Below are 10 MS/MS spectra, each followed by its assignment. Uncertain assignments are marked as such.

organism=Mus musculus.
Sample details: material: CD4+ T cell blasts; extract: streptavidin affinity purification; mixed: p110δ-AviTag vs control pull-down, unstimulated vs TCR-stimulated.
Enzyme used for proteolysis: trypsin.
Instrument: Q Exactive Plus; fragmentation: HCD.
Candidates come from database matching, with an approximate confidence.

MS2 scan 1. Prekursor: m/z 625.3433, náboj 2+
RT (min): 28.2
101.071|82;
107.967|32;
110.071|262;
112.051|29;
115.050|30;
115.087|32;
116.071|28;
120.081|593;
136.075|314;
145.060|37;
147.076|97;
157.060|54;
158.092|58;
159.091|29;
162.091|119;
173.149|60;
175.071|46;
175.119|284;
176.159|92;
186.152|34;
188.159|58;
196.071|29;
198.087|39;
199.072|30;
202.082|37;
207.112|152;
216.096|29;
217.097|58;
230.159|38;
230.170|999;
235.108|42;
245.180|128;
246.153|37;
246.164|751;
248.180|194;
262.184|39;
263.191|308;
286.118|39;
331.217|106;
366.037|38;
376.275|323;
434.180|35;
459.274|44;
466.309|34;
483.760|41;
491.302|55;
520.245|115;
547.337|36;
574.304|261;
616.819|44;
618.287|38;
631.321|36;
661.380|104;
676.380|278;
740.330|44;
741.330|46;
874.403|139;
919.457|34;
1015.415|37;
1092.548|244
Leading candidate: (tmt)-TQN(deam)GQDK(tmt)
ID confidence: 99%
Not ruled out: -
Share of listed intensity explained: 32%; Bonds covered: 6 of 6; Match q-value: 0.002; Precursor neutral mass: 1248.672 Da; Order not fixed by the main ion series: none
Assignments:
101.07 imm Q
230.17 tag ion
331.22 b1
376.28 y1
459.27 b2
491.30 y2
574.30 b3
616.82 precursor-NH3²⁺
631.32 b4
676.38 y4
874.40 b6
919.46 y6

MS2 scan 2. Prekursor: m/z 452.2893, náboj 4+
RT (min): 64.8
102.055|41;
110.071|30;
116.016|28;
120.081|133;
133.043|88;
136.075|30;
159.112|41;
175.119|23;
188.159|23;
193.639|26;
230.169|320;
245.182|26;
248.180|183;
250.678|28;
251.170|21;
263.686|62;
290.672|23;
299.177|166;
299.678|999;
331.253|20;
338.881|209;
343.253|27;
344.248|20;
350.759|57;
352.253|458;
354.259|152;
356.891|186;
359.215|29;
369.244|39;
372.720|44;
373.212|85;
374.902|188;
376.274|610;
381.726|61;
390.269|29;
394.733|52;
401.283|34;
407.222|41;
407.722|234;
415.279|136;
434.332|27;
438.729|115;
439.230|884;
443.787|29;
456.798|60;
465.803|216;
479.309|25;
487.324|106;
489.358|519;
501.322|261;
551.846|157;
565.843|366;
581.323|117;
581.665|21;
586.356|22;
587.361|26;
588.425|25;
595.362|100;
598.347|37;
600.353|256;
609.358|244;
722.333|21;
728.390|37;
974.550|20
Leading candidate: (tmt)-LK(tmt)ETAESVLK(tmt) selected as M+1
ID confidence: 99%
Not ruled out: -
Share of listed intensity explained: 36%; Bonds covered: 9 of 9; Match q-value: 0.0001; Precursor neutral mass: 1805.128 Da (M+1 peak); Order not fixed by the main ion series: none
Assignments:
102.06 imm E
230.17 tag ion
245.18 y2²⁺
343.25 b1
350.76 b2²⁺
376.27 y1
415.28 b3²⁺
456.80 b4-H2O²⁺
465.80 b4²⁺
489.36 y2
501.32 b5²⁺
565.84 b6²⁺
588.43 y3
600.35 b7-H2O²⁺
609.36 b7²⁺

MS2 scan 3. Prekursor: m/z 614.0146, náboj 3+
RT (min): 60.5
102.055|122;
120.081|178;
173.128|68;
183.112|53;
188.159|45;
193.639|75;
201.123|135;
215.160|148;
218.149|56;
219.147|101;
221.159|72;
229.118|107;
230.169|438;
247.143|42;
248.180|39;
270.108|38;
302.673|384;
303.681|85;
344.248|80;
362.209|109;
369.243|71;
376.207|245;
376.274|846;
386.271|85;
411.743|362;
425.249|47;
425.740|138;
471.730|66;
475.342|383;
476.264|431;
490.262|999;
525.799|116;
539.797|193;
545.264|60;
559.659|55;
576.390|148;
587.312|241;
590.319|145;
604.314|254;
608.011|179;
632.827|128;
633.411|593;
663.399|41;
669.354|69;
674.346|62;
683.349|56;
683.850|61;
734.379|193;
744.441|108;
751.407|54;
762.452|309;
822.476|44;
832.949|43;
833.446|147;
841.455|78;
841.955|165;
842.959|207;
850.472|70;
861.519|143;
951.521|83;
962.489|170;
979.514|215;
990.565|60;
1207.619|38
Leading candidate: (tmt)-RW(diox)FVEVEGTVK(tmt)
ID confidence: 90%
Not ruled out: -
Share of listed intensity explained: 75%; Bonds covered: 10 of 10; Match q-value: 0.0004; Precursor neutral mass: 1839.022 Da; Order not fixed by the main ion series: none
Assignments:
102.06 imm E
120.08 imm F
173.13 int TV-CO
183.11 int TV-H2O
193.64 b1²⁺
201.12 int TV
219.15 int FV-CO
229.12 int VE
230.17 tag ion
247.14 int FV
302.67 b2²⁺
376.21 b3²⁺
376.27 y1
386.27 b1
425.74 b4²⁺
475.34 y2
490.26 b5²⁺
539.80 b6²⁺
576.39 y3
587.31 b2-NH3
604.31 b7²⁺
608.01 precursor-H2O³⁺
632.83 b8²⁺
633.41 y4
674.35 b9-H2O²⁺
683.35 b9²⁺
683.85 b9²⁺ isotope
734.38 b3-NH3
744.44 y5-H2O
751.41 b3
762.45 y5
822.48 a4
833.45 b4-NH3
850.47 b4
861.52 y6
951.52 a5
962.49 b5-NH3
979.51 b5
990.57 y7
1207.62 b7

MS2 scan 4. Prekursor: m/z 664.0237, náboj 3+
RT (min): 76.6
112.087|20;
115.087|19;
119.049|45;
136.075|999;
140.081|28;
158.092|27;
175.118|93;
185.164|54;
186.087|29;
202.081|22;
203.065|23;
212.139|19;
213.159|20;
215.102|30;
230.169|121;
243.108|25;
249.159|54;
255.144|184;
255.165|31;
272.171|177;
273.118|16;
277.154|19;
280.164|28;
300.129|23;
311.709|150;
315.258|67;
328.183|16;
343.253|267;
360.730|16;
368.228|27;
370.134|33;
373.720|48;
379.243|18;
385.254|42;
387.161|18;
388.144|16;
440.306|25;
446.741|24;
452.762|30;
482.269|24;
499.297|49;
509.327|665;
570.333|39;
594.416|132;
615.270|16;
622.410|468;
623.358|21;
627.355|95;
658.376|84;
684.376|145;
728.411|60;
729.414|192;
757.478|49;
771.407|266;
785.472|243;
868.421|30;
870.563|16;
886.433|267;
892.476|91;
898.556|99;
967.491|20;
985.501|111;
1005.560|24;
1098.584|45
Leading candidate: (tmt)-LP(ox)C(cam)IYLVDSGGANLPR
ID confidence: 60%
Not ruled out: -
Precursor neutral mass: 1989.049 Da
Assignments:
112.09 imm R-NH3
136.08 imm Y
158.09 y1-NH3
175.12 y1
185.16 int LV-CO
186.09 int AN
202.08 int SGG
203.07 int DS
213.16 int LV
215.10 int VD
230.17 tag ion
243.11 int GAN
255.14 y2-NH3
272.17 y2
273.12 int SGGA
277.15 y5-NH3²⁺
300.13 int GGAN
315.26 a1
328.18 int LVD
343.25 b1
368.23 y3-NH3
385.25 y3
482.27 y4-NH3
499.30 y4
570.33 y5
627.36 y6
684.38 y7
729.41 b4
771.41 y8
868.42 y9-H2O
886.43 y9
892.48 b5
967.49 y10-H2O
985.50 y10
1005.56 b6
1098.58 y11

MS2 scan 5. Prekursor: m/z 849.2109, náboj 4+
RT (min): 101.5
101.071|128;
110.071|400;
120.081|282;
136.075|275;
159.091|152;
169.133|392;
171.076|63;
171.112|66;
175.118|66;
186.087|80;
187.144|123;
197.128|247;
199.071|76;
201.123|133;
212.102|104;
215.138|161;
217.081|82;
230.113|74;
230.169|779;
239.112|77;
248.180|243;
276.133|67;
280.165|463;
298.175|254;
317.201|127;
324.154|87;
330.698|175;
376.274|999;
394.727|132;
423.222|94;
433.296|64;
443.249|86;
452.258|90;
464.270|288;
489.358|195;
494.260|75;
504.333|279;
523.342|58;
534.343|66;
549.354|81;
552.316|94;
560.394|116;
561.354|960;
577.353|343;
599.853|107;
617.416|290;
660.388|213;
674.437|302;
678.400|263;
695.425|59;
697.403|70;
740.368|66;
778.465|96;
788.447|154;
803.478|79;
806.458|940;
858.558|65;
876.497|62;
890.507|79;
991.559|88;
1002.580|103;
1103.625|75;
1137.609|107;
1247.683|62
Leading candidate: (tmt)-SFLTQPVTLLDIYTHWQQTSELGQK(tmt) selected as M+2
ID confidence: 98%
Not ruled out: -
Share of listed intensity explained: 80%; Bonds covered: 15 of 24; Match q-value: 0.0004; Precursor neutral mass: 3392.814 Da (M+2 peak); Order not fixed by the main ion series: P6-V7, L9-W16
Assignments:
101.07 imm Q
110.07 imm H
120.08 imm F
136.08 imm Y
159.09 imm W
169.13 int PV-CO
171.11 int LG
186.09 int GQ
187.14 int LT-CO
197.13 int PV
199.07 int SE-H2O
201.12 int VT
212.10 int TQ-H2O
215.14 int LT
217.08 int SE
230.11 int TQ
230.17 tag ion
239.11 int TH
280.17 int PVT-H2O
298.18 int PVT
317.20 b1
376.27 y1
443.25 int TLLD
464.27 b2
504.33 y2
549.35 a3
561.35 y3
577.35 b3
660.39 b4-H2O
674.44 y4
678.40 b4
778.47 a5
788.45 b5-H2O
803.48 y5
806.46 b5
890.51 y6
991.56 y7
1002.58 b7
1103.63 b8
1247.68 y9

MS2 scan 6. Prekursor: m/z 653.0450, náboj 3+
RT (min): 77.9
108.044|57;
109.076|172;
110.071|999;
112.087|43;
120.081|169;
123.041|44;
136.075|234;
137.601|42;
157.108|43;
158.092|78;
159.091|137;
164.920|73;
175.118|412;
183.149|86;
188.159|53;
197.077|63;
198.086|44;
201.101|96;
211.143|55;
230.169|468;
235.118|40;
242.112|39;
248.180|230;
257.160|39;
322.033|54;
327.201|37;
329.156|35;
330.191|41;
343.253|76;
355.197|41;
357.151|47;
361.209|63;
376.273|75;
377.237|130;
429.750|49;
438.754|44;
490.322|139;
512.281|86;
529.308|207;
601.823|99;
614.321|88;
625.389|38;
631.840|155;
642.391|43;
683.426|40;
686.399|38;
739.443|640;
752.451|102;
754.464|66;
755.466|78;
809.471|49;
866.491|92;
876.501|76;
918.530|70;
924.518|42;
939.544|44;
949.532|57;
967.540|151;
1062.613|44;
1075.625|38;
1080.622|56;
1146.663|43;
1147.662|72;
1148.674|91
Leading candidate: (tmt)-FLYVGGTLHPLPSGLR selected as M+1
ID confidence: 99%
Not ruled out: -
Share of listed intensity explained: 69%; Bonds covered: 11 of 15; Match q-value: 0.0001; Precursor neutral mass: 1956.113 Da (M+1 peak); Order not fixed by the main ion series: Y3-V4, P12-L15
Assignments:
110.07 imm H
112.09 imm R-NH3
120.08 imm F
136.08 imm Y
157.11 y1-H2O
158.09 y1-NH3
175.12 y1
183.15 int PL-CO
211.14 int PL
230.17 tag ion
235.12 int HP
242.11 int PSG
355.20 int LPSG
377.24 b1
429.75 y8-H2O²⁺
438.75 y8²⁺
490.32 b2
512.28 y5-NH3
529.31 y5
625.39 a3
642.39 y6
739.44 y7
752.45 b4
809.47 b5
866.49 b6
876.50 y8
939.54 a7
949.53 b7-H2O
967.54 b7
1062.61 b8-H2O
1080.62 b8
1147.66 y11
1148.67 y11 isotope

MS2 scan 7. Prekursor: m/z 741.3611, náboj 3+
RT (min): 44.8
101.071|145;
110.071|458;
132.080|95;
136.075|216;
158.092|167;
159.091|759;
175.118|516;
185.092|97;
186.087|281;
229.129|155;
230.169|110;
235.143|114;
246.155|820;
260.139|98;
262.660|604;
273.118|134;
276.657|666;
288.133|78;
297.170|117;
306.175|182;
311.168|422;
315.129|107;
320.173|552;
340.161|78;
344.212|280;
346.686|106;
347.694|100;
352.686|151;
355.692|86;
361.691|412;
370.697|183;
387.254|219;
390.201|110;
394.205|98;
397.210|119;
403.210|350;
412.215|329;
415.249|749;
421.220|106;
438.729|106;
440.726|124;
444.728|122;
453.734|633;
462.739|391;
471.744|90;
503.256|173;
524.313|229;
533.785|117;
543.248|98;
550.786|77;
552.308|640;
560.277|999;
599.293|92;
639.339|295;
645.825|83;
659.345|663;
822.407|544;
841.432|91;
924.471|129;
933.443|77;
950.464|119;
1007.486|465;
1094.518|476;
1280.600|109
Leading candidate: (tmt)-NAHSTTTWSGQYVGGAEAR
ID confidence: 75%
Not ruled out: -
Precursor neutral mass: 2221.061 Da
Assignments:
101.07 imm Q
110.07 imm H
136.08 imm Y
158.09 y1-NH3
159.09 imm W
175.12 y1
186.09 int GQ
229.13 y2-NH3
230.17 tag ion
246.16 y2
260.14 int TW-CO
273.12 int SGQ
276.66 b3²⁺
288.13 int TW
311.17 b4-H2O²⁺
315.13 int GGAE
320.17 b4²⁺
344.21 b1
361.69 b5-H2O²⁺
370.70 b5²⁺
387.25 a2
412.22 b6-H2O²⁺
415.25 b2
421.22 b6²⁺
462.74 b7-H2O²⁺
471.74 b7²⁺
503.26 y5
524.31 a3
543.25 y6-NH3
552.31 b3
560.28 y6
599.29 b9-H2O²⁺
639.34 b4
659.35 y7
822.41 y8
841.43 b6
924.47 b7-H2O
933.44 y9-NH3
950.46 y9
1007.49 y10
1094.52 y11
1280.60 y12

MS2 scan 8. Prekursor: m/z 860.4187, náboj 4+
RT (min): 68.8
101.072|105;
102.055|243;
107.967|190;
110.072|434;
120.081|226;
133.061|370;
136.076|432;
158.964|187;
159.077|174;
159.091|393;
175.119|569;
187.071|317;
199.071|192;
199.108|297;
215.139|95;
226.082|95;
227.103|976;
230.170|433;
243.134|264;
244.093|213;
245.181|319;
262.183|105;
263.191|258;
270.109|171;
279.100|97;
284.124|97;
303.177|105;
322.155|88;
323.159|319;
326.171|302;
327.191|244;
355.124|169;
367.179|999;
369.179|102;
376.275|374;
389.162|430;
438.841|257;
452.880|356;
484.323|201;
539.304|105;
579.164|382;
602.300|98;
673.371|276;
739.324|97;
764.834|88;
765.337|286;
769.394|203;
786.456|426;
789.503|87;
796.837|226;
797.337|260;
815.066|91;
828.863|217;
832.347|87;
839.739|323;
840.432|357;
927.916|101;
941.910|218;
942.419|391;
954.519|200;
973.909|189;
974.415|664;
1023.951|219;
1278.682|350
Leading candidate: (tmt)-GAEDRDAM(ox)EQEDAGPEVLPEVLATEHVGAR selected as M+2
ID confidence: 90%
Not ruled out: -
Share of listed intensity explained: 26%; Bonds covered: 10 of 29; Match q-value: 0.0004; Precursor neutral mass: 3437.646 Da (M+2 peak); Order not fixed by the main ion series: G1-D4, R5-E11, A13-E16, V17-L18, P19-L22, T24-E25, H26-V27, G28-A29
Assignments:
101.07 imm Q
102.06 imm E
110.07 imm H
175.12 y1
230.17 tag ion
303.18 y3
539.30 y5
602.30 b4
739.32 b11²⁺
769.39 y7
796.84 b12²⁺
797.34 b12²⁺ isotope
840.43 y8
973.91 b16²⁺
974.42 b16²⁺ isotope
1278.68 y12

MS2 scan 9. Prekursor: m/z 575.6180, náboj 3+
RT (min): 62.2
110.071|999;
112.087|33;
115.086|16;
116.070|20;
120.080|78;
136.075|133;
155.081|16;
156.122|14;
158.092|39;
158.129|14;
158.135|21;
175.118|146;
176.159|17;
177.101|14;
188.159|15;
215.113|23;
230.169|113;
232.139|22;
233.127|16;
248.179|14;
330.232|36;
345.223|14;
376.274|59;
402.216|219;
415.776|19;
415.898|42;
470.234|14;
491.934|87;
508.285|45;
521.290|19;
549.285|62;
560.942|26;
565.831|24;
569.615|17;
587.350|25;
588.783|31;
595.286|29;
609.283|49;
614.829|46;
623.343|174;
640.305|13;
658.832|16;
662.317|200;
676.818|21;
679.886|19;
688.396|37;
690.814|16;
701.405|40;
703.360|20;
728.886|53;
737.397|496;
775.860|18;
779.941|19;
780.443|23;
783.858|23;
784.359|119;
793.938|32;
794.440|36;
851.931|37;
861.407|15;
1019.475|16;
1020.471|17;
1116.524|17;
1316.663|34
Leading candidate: (tmt)-GDFPGTYVEYIGR with a sodium ion in place of a proton (+21.982 Da); the site is not settled
ID confidence: 90%
Not ruled out: -
Precursor neutral mass: 1723.832 Da
Assignments:
112.09 imm R-NH3
120.08 imm F
136.08 imm Y
158.09 y1-NH3
175.12 y1
215.11 y2-NH3
230.17 tag ion
232.14 y2
345.22 y3
402.22 b2
508.29 y4
521.29 a3
549.29 b3
569.62 precursor-H2O³⁺
588.78 y10²⁺
662.32 y11²⁺
703.36 b5

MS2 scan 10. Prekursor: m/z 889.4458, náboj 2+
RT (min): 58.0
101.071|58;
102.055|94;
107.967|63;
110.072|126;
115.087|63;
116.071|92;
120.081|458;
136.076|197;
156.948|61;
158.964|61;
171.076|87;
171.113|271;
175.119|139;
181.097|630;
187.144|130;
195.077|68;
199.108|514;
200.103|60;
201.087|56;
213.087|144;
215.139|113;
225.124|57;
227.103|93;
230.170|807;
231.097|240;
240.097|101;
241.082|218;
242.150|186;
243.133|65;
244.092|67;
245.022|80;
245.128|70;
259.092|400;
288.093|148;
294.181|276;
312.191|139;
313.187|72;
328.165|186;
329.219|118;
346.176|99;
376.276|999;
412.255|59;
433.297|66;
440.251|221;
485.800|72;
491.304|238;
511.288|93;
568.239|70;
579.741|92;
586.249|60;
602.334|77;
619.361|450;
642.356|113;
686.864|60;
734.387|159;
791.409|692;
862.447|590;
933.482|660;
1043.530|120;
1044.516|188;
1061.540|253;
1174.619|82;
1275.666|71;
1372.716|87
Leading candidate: EEFPTLQAAGDQDK(tmt)
ID confidence: 99%
Not ruled out: -
Share of listed intensity explained: 80%; Bonds covered: 12 of 13; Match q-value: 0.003; Precursor neutral mass: 1776.877 Da; Order not fixed by the main ion series: none
Assignments:
101.07 imm Q
102.06 a1
120.08 imm F
171.11 int PT-CO
181.10 int PT-H2O
187.14 int TL-CO
199.11 int PT
200.10 int QA
215.14 int TL
230.17 tag ion
231.10 a2
241.08 b2-H2O
242.15 int LQ
244.09 int DQ
245.13 int FP
259.09 b2
294.18 int PTL-H2O
312.19 int PTL
313.19 int LQA
328.17 int FPT-H2O
346.18 int FPT
376.28 y1
440.25 int PTLQ
491.30 y2
511.29 int PTLQA
586.25 b5-H2O
602.33 y3-NH3
619.36 y3
686.86 y11²⁺
734.39 y4
791.41 y5
862.45 y6
933.48 y7
1043.53 y8-H2O
1061.54 y8
1174.62 y9
1275.67 y10
1372.72 y11